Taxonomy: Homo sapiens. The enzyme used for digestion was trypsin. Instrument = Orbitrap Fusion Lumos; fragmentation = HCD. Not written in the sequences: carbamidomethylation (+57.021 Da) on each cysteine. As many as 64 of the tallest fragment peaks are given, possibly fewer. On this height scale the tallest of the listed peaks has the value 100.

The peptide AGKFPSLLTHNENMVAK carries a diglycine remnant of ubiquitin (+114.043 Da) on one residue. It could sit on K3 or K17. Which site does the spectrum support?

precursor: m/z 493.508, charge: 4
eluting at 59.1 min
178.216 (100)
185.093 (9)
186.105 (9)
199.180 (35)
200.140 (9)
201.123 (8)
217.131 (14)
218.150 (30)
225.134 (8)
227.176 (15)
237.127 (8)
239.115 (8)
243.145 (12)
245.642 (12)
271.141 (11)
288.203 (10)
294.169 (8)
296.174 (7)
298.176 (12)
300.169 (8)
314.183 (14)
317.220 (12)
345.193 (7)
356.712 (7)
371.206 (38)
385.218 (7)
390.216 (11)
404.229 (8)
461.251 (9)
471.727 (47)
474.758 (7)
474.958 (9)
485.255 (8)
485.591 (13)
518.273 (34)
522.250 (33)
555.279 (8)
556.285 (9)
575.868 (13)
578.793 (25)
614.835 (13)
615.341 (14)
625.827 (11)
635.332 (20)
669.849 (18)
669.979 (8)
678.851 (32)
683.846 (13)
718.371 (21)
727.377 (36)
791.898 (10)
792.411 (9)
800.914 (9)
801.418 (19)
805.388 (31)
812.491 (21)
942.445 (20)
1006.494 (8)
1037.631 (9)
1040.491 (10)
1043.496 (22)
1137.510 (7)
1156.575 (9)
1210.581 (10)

Assigned site K3: AGK[+114.0429]FPSLLTHNENMVAK. The evidence from b3 at 371.206, y8(2+) at 471.727 and y13(2+) at 727.377 fits K3 and not K17.

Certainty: 99%
Ion assignments: y2 218.150, y3 317.220, y7 805.388, y8 942.445, y8(2+) 471.727, y9 1043.496, y9(2+) 522.250, y10 1156.575, y10(2+) 578.793, y11(2+) 635.332, y12(2+) 678.851, y13(2+) 727.377, y13(3+) 485.255, y14(2+) 800.914, b3 371.206, b3(2+) 186.105, b4 518.273, y2-H2O 200.140, y2-NH3 201.123, y12-H2O(2+) 669.849, y13-H2O(2+) 718.371, int. PS 185.093, int. LL-CO 199.180, int. LL 227.176, int. TH 239.115, int. PSL 298.176, int. GK[+114.0429] 300.169, int. K[+114.0429]F 390.216, y13(3+)+i 485.591